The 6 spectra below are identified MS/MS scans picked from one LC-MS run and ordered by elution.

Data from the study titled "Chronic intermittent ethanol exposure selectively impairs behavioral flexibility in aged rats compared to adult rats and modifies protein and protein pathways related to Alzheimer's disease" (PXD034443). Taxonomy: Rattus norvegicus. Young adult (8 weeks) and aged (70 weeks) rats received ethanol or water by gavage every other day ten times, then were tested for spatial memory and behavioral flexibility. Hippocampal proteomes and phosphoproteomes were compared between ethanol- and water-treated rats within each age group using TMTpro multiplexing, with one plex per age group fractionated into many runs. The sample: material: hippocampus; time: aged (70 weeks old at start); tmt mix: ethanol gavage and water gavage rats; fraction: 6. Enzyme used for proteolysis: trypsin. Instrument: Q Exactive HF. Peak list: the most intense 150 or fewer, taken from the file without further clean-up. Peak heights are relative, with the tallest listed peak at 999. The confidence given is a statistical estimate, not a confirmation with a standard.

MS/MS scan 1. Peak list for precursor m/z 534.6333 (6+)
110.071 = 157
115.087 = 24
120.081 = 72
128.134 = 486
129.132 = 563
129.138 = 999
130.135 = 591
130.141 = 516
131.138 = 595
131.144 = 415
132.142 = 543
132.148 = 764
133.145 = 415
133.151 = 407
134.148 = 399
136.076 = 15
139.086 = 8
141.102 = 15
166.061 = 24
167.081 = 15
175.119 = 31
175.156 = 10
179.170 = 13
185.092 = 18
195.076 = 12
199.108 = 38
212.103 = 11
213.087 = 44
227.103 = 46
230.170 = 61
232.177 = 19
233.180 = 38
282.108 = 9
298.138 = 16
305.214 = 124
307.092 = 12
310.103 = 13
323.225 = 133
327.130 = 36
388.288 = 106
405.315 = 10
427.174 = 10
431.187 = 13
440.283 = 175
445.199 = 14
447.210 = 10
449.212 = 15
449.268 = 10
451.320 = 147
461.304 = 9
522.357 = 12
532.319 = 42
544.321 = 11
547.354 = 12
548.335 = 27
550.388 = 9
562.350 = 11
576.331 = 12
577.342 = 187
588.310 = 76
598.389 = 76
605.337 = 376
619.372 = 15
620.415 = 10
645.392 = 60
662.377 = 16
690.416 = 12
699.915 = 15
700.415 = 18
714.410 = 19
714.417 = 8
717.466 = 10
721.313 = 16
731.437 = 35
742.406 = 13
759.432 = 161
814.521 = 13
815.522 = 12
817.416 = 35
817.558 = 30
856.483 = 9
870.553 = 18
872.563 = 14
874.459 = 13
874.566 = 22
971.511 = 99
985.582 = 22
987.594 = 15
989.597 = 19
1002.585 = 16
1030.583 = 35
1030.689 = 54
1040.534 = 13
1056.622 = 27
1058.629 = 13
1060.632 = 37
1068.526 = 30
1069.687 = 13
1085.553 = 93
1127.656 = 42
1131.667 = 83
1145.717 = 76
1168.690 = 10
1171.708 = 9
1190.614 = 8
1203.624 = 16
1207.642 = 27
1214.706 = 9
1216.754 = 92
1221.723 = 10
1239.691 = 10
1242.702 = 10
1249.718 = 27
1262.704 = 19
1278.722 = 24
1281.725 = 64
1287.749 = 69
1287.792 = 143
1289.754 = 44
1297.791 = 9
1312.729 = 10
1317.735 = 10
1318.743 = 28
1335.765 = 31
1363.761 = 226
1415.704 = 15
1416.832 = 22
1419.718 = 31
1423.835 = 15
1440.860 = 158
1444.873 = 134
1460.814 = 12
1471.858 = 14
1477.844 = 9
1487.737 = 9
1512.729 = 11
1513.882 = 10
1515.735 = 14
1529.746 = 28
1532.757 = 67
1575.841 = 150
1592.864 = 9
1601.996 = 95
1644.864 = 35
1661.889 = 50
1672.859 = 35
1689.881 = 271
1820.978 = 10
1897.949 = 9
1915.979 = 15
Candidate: (tmtpro)-YHPDK(tmtpro)NPDNPEAADK(tmtpro)FK(tmtpro)
Probability correct: 0.99
Fragment matches: reporter (129.138); reporter (132.148); reporter (131.138); reporter (130.135); reporter (129.132); reporter (132.142); reporter (130.141); reporter (128.134); reporter (133.145); reporter (131.144); reporter (133.151); reporter (134.148); b2 (605.337); b9 (1689.881); b6 (1363.761); a2 (577.342); a1 (440.283); int(PDK(tmtpro)N) (759.432); imm H (110.071); b8 (1575.841); y1 (451.320); y6 (1287.792); tag ion (305.214); int(PDK(tmtpro)NPD) (971.511); y5 (1216.754); y2 (598.389); y4 (1145.717); imm F (120.081); int(PDK(tmtpro)) (645.392); y3 (1030.689); a9 (1661.889); int(PE) (227.103); int(PD) (213.087); int(PE-CO) (199.108); int(NPD) (327.130); b9-NH3 (1672.859); b4 (817.416); a6 (1335.765); b5 (1249.718); int(DK(tmtpro)) (548.335); y7 (1416.832); int(PD-CO) (185.092); y7-H2O²⁺ isotope (700.415); int(PEA) (298.138); int(DK(tmtpro)N) (662.377); y7-H2O²⁺ (699.915); imm Y (136.076); int(ADK(tmtpro)) (619.372); b11 (1915.979); int(K(tmtpro)N) (547.354); b7 (1460.814); int(NP) (212.103); a5 (1221.723); y8 (1513.882); int(PDK(tmtpro)NP) (856.483)

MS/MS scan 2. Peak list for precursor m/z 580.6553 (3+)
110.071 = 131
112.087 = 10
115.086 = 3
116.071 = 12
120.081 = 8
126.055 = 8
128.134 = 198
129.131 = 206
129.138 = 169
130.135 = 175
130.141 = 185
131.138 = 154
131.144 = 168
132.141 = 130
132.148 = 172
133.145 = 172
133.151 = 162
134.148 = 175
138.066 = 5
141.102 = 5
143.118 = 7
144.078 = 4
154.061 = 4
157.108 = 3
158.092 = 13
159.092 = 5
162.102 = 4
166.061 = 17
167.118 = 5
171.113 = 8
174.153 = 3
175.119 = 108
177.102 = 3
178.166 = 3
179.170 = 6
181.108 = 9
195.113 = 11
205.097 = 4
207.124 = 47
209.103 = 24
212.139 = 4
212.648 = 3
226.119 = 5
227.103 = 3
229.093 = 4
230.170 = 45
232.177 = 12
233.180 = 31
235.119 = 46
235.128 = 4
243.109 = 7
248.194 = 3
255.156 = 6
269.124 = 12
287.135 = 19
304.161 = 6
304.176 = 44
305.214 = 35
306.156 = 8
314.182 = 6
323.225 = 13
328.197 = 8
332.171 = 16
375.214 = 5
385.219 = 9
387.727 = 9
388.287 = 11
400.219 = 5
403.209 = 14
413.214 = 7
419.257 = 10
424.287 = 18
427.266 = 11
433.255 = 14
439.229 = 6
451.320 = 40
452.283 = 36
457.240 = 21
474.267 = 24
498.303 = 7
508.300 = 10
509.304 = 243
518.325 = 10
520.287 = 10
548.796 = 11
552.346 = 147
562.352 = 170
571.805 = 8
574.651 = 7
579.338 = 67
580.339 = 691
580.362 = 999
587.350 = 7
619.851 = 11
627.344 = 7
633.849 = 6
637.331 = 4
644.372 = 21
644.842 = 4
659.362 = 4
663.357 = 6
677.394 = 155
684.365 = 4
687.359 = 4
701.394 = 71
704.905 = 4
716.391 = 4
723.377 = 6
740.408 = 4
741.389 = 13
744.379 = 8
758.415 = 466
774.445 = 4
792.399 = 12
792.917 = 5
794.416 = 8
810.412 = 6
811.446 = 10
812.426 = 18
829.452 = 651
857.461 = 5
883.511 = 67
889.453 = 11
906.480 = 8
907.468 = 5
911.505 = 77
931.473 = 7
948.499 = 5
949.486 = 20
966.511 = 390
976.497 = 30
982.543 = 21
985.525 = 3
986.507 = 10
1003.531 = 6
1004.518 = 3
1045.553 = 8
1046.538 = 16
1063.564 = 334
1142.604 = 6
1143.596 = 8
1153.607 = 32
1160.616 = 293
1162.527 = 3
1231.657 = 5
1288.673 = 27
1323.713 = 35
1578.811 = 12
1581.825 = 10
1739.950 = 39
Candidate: (tmtpro)-FGAPPHAGGGIGLER
Probability correct: 0.99
Fragment matches: y9 (829.452); y8 (758.415); y10 (966.511); y11 (1063.564); y12 (1160.616); b2 (509.304); reporter (129.131); reporter (128.134); reporter (130.141); reporter (130.135); reporter (134.148); reporter (132.148); reporter (133.145); reporter (129.138); reporter (131.144); reporter (133.151); b4 (677.394); reporter (131.138); a3 (552.346); imm H (110.071); reporter (132.141); y1 (175.119); b6 (911.505); y7 (701.394); a6 (883.511); int(PH-CO) (207.124); int(PH) (235.119); parent (1739.950); b1 (452.283); b12 (1323.713); tag ion (305.214); b10 (1153.607); y14 (1288.673); y4 (474.267); int(HA) (209.103); y4-NH3 (457.240); b7 (982.543); y6 (644.372); y10-NH3 (949.486); y2-NH3 (287.135); y9-NH3 (812.426); a1 (424.287); y11-NH3 (1046.538); int(PPH) (332.171); int(APPH) (403.209); y1-NH3 (158.092); y8-NH3 (741.389); b9²⁺ (548.796); int(PP) (195.113); y9-H2O (811.446); imm R-NH3 (112.087); b8²⁺ (520.287); int(HA-CO) (181.108); y12-NH3 (1143.596); int(GI) (171.113); int(PHA) (306.156); imm F (120.081); y11-H2O (1045.553); y12-H2O²⁺ (571.805); y5 (587.350); parent-H2O³⁺ (574.651); int(AGGG) (243.109); int(GI-CO) (143.118); y6-NH3 (627.344); y2 (304.161); y12-H2O (1142.604); b11²⁺ (633.849); int(PP-CO) (167.118); y10-H2O (948.499); y3-NH3 (400.219); int(GAP) (226.119); y13 (1231.657); y8-H2O (740.408); b5 (774.445); y14²⁺ (644.842); y7-NH3 (684.365); y1-H2O (157.108)

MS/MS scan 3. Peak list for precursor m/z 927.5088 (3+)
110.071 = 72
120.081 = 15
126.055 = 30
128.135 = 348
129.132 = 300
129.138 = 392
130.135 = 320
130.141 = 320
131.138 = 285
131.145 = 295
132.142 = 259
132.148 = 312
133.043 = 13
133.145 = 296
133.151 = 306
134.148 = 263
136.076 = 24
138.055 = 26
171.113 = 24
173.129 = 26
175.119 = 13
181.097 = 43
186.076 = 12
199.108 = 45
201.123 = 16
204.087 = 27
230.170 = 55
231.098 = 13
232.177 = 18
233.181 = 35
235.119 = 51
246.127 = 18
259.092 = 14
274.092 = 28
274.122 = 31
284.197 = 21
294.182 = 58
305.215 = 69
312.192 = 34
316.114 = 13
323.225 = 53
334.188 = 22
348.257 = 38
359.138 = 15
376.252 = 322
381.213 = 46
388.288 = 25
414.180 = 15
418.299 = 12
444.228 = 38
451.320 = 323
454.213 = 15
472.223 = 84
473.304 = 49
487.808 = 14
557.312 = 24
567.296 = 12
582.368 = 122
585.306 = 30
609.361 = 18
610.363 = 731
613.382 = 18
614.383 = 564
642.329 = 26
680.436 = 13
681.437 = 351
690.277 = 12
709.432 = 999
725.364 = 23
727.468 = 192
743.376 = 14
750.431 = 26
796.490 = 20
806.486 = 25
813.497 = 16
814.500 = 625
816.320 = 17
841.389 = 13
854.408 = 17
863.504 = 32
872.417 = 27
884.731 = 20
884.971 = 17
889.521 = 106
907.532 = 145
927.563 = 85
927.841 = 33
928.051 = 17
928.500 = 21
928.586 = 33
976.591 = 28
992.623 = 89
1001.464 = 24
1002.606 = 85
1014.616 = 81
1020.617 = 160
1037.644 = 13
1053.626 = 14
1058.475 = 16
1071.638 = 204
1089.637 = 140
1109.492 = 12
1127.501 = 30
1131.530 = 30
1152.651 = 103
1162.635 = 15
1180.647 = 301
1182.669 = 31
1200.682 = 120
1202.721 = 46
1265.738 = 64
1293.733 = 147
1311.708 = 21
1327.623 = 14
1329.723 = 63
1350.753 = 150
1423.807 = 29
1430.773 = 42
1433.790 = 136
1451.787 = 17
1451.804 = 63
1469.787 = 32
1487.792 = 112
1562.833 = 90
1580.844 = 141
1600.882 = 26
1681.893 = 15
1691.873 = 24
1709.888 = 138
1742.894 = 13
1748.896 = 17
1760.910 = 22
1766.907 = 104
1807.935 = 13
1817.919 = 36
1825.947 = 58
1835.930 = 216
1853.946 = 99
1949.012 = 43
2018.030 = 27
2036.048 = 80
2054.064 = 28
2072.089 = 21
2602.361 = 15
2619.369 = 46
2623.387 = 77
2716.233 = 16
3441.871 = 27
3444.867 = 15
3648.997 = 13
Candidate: (tmtpro)-APHVPTIC(cam)LGTEEGSISIYK(tmtpro)
Probability correct: 0.99
Fragment matches: b4 (709.432); b3 (610.363); y4 (814.500); y2 (614.383); reporter (129.138); a4 (681.437); reporter (128.135); y1 (451.320); b1 (376.252); reporter (130.135); reporter (130.141); reporter (132.148); reporter (133.151); b8 (1180.647); reporter (129.132); reporter (133.145); reporter (131.145); reporter (131.138); reporter (134.148); reporter (132.142); b15-H2O (1835.930); y7 (1071.638); y3 (727.468); b7 (1020.617); b10 (1350.753); b9 (1293.733); b6 (907.532); b12 (1580.844); b13 (1709.888); b11-H2O (1433.790); a3 (582.368); y8 (1200.682); y11 (1487.792); b6-H2O (889.521); b14 (1766.907); a8 (1152.651); b15 (1853.946); b12-H2O (1562.833); a7 (992.623); b7-H2O (1002.606); int(PTIC(cam)) (472.223); y6 (1014.616); b17-H2O (2036.048); imm H (110.071); tag ion (305.215); a9 (1265.738); y9 (1329.723); b11 (1451.804); int(PTI-H2O) (294.182); a15 (1825.947); int(PH) (235.119); b2 (473.304); int(PT) (199.108); int(PT-H2O) (181.097); b16-H2O (1949.012); y10 (1430.773); int(IC(cam)LG) (444.228); a1 (348.257); int(PTI) (312.192); y11-H2O (1469.787); y8-H2O (1182.669); int(IC(cam)) (274.122); int(PTIC(cam)L) (585.306); a11 (1423.807); b17 (2054.064); int(SI-CO) (173.129); int(PTIC(cam)LG) (642.329); y12 (1600.882); b5 (806.486); b13-H2O (1691.873); int(LG) (171.113); imm Y (136.076); y13 (1760.910); int(PHV) (334.188); y9-H2O (1311.708); y16 (2072.089); y4-H2O (796.490); int(IC(cam)-CO) (246.127); b14-H2O (1748.896); int(SI) (201.123); a13 (1681.893); b8-H2O (1162.635); y7-H2O (1053.626); int(EE) (259.092); int(EEG) (316.114); y13-H2O (1742.894); int(TE) (231.098); imm C(cam) (133.043)

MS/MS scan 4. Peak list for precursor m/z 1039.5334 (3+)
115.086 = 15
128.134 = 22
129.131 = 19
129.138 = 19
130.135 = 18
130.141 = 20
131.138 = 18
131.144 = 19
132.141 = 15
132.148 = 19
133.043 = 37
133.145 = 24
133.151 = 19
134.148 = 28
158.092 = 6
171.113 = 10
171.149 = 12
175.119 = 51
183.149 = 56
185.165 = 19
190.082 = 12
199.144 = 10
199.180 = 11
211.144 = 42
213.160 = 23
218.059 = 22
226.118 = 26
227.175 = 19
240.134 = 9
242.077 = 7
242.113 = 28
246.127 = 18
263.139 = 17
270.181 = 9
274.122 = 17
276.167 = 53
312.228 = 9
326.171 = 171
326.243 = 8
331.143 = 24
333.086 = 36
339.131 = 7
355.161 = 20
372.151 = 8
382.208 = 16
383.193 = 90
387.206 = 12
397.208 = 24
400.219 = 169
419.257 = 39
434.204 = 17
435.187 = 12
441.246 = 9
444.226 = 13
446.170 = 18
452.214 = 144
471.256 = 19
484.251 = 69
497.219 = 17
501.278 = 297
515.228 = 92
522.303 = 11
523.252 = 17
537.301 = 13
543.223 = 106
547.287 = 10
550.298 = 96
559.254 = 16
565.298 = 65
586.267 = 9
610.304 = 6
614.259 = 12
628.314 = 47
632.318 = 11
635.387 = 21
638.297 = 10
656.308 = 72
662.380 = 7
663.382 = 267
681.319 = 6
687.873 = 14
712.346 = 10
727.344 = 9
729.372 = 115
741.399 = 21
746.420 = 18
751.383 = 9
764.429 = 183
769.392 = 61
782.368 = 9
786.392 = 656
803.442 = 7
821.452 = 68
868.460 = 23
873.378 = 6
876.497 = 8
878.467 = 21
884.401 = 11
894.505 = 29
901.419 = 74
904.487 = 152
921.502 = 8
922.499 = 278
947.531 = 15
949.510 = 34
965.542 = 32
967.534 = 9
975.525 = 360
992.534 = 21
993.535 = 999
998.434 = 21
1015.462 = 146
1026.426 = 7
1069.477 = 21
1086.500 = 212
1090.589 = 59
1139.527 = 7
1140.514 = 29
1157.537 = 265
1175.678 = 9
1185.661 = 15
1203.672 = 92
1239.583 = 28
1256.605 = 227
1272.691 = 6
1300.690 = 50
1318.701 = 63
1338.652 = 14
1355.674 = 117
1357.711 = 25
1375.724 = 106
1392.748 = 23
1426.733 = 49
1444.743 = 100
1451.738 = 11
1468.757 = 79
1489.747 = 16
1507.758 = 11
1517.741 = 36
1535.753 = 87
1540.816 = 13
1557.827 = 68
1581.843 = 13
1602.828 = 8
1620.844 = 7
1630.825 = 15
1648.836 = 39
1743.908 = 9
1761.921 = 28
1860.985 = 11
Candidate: (tmtpro)-NMITGTAPLDGC(cam)ILVVAANDGPMPQTR
Probability correct: 0.99
Fragment matches: b7 (993.535); y7 (786.392); b7-H2O (975.525); y4 (501.278); b6 (922.499); b3 (663.382); y11 (1157.537); y12 (1256.605); y10 (1086.500); b4 (764.429); int(PLD) (326.171); b6-H2O (904.487); y9 (1015.462); y13 (1355.674); y6 (729.372); int(PLDGC(cam)) (543.223); b11 (1375.724); b2 (550.298); b9 (1203.672); int(PLDG) (383.193); b12 (1535.753); y14 (1468.757); y8 (901.419); int(PLDGC(cam)I) (656.308); y4-NH3 (484.251); b5 (821.452); b10 (1318.701); b8 (1090.589); int(PL-CO) (183.149); y2 (276.167); y1 (175.119); b10-H2O (1300.690); int(PL) (211.144); b1 (419.257); b13 (1648.836); imm C(cam) (133.043); b12-H2O (1517.741); int(DGC(cam)) (333.086); a7 (965.542); a6 (894.505); y11-NH3 (1140.514); y12-NH3 (1239.583); b14 (1761.921); reporter (134.148); int(PQ) (226.118); b11-H2O (1357.711); reporter (133.145); int(APLD) (397.208); int(GC(cam)I) (331.143); int(LV) (213.160); reporter (128.134); int(GC(cam)) (218.059); y10-NH3 (1069.477); a3 (635.387); y9-NH3 (998.434); reporter (130.141); int(IL) (227.175); reporter (132.148); reporter (129.138); reporter (129.131); reporter (131.144); int(LV-CO) (185.165); reporter (133.151); int(C(cam)I-CO) (246.127); b4-H2O (746.420); reporter (130.135); reporter (131.138); int(LDGC(cam)) (446.170); int(C(cam)I) (274.122); reporter (132.141); b9-H2O (1185.661); b13-H2O (1630.825); y13-NH3 (1338.652); y15 (1581.843); int(GC(cam)IL) (444.226); int(C(cam)IL) (387.206); int(VV-CO) (171.149); y8-NH3 (884.401); y14-NH3 (1451.738); a12 (1507.758); y5 (632.318); a2 (522.303); b15 (1860.985); int(IL-CO) (199.180); int(VV) (199.144); int(VA) (171.113); y6-NH3 (712.346); int(LVV) (312.228); b14-H2O (1743.908); a9 (1175.678); int(VVA) (270.181); int(AAND) (372.151); int(ILV) (326.243); b5-H2O (803.442); y11-H2O (1139.527); a13 (1620.844); y1-NH3 (158.092)

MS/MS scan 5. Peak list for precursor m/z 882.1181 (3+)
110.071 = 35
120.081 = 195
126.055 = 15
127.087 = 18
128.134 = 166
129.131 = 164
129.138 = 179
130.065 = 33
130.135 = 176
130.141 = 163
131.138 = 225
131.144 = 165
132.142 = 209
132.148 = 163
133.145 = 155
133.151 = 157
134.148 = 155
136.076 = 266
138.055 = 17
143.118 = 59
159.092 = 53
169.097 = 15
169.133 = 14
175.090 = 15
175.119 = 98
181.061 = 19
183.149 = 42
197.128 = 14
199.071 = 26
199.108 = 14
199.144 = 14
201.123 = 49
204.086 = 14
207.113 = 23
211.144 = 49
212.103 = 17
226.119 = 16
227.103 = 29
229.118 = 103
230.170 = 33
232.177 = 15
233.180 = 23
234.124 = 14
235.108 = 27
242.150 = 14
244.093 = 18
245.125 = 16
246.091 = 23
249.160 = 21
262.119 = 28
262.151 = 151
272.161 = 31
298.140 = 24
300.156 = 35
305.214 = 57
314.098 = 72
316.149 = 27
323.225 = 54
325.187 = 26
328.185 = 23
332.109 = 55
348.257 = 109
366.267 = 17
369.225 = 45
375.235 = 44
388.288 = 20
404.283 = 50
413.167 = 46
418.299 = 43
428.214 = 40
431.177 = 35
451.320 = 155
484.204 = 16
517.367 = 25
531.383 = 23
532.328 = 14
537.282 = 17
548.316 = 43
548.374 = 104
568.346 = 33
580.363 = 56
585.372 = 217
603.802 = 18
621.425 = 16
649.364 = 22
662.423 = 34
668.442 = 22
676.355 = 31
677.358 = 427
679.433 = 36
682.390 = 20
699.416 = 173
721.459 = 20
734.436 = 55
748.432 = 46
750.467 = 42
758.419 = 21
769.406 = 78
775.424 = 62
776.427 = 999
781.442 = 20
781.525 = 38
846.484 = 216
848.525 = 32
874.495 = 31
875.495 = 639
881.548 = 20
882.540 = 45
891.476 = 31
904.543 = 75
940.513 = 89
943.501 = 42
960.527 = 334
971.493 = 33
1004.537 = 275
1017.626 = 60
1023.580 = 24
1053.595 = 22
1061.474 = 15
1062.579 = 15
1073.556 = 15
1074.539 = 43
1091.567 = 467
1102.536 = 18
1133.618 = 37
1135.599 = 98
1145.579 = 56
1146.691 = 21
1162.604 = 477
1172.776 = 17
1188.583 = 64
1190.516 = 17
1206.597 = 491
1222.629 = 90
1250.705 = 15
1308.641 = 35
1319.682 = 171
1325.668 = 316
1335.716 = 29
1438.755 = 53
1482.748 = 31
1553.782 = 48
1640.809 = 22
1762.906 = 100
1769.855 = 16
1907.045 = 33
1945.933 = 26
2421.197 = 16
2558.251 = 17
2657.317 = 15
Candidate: (tmtpro)-GWEVVESDLYAMNFNPLISR
Probability correct: 0.99
Fragment matches: b4 (776.427); b5 (875.495); b8 (1206.597); y10 (1162.604); b7 (1091.567); b3 (677.358); y8 (960.527); y11 (1325.668); b6 (1004.537); imm Y (136.076); reporter (131.138); y5 (585.372); y7 (846.484); reporter (132.142); imm F (120.081); reporter (129.138); reporter (130.135); y6 (699.416); b9 (1319.682); reporter (128.134); reporter (131.144); reporter (129.131); reporter (130.141); reporter (132.148); reporter (133.151); reporter (133.145); reporter (134.148); y2 (262.151); int(EV) (229.118); y1 (175.119); int(ESD-H2O) (314.098); b8-H2O (1188.583); tag ion (305.214); y10-NH3 (1145.579); int(ESD) (332.109); y12 (1438.755); imm W (159.092); int(IS) (201.123); int(PL) (211.144); b11 (1553.782); a4 (748.432); y3 (375.235); b2 (548.316); y9-NH3 (1074.539); int(PL-CO) (183.149); y8-NH3 (943.501); y11-NH3 (1308.641); int(VESD) (431.177); y5-NH3 (568.346); b10 (1482.748); int(NF) (262.119); int(VES) (316.149); int(YA) (235.108); b14 (1945.933); int(NPL) (325.187); int(VES-H2O) (298.140); int(EVV) (328.185); int(MN) (246.091); int(YA-CO) (207.113); a3 (649.364); y14 (1640.809); b4-H2O (758.419); y6-NH3 (682.390); int(NP) (212.103); y9-H2O²⁺ (537.282); y2-NH3 (245.125); y15 (1769.855); b7-H2O (1073.556); int(NF-CO) (234.124); int(VV) (199.144)

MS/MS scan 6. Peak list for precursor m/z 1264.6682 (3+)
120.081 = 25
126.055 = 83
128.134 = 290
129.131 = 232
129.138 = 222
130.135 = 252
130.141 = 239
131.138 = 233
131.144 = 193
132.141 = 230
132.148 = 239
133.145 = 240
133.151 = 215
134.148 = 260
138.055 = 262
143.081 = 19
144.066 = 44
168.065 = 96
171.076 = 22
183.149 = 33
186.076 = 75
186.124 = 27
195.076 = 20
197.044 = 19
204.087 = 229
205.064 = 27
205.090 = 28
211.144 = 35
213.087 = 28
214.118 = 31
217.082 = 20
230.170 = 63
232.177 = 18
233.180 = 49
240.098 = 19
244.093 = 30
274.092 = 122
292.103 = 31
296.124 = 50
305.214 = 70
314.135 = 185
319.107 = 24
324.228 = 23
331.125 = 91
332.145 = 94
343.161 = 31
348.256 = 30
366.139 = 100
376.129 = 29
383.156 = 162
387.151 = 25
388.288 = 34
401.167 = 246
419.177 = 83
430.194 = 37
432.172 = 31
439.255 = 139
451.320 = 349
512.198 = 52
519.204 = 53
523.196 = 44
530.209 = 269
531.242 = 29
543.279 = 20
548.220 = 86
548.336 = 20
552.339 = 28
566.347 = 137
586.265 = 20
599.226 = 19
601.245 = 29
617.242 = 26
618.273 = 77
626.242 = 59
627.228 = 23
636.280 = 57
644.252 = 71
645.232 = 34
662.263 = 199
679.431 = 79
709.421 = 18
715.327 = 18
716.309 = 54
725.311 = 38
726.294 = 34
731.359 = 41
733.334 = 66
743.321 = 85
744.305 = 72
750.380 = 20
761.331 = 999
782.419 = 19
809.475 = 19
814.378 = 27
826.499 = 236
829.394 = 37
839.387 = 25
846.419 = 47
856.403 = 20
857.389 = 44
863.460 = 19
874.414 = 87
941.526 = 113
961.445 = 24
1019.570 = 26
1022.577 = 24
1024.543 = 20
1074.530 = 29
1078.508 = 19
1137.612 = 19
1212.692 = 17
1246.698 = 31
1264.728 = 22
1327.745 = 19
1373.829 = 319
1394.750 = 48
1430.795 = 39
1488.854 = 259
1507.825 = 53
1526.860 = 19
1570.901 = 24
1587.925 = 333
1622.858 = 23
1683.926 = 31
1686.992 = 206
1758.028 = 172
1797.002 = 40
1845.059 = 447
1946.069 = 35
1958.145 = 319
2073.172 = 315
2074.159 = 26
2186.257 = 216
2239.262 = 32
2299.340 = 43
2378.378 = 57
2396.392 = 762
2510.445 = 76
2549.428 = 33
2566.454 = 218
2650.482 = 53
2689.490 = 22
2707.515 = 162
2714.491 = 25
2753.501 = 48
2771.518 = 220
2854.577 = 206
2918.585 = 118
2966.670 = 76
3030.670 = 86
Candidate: (ac)-TSTSENVLFGM(ox)GNPLLDISAVVDK(tmtpro)DFLDK(tmtpro)
Probability correct: 0.99
Fragment matches: b7 (761.331); y16 (2396.392); y11 (1845.059); y1 (451.320); y8 (1587.925); y12 (1958.145); y6 (1373.829); y13 (2073.172); reporter (128.134); b5-H2O (530.209); reporter (134.148); y7 (1488.854); reporter (130.135); b4-H2O (401.167); reporter (133.145); reporter (132.148); reporter (130.141); y4 (826.499); reporter (131.138); reporter (129.131); reporter (132.141); reporter (129.138); y20 (2771.518); y14 (2186.257); reporter (133.151); y21-CH4SO (2854.577); y9 (1686.992); b6 (662.263); reporter (131.144); b3-H2O (314.135); y10 (1758.028); y20-CH4SO (2707.515); int(PLLD) (439.255); y2 (566.347); y21 (2918.585); y5 (941.526); b3 (332.145); int(SEN) (331.125); b8 (874.414); b5 (548.220); b7-H2O (743.321); b4 (419.177); y3 (679.431); y17 (2510.445); b7-NH3 (744.305); b6-H2O (644.252); tag ion (305.214); a7 (733.334); y16-H2O (2378.378); y22-NH3²⁺ (1507.825); y19-CH4SO (2650.482); y20-H2O (2753.501); a8 (846.419); b1 (144.066); b8-NH3 (857.389); y15 (2299.340); int(SENV) (430.194); int(PL) (211.144); b6-NH3 (645.232); int(PL-CO) (183.149); y18-H2O (2549.428); int(NV) (214.118); int(TSEN) (432.172); int(ENV) (343.161); int(EN) (244.093); int(GM(ox)GN) (376.129); b2-H2O (213.087); int(PLLDI) (552.339); int(NV-CO) (186.124); int(GM(ox)) (205.064); y13 isotope (2074.159); imm F (120.081); y19 (2714.491); y8-NH3 (1570.901); int(M(ox)GN) (319.107); int(PLL) (324.228); int(SE) (217.082); b8-H2O (856.403); y2-H2O (548.336); y4-NH3 (809.475); b10 (1078.508)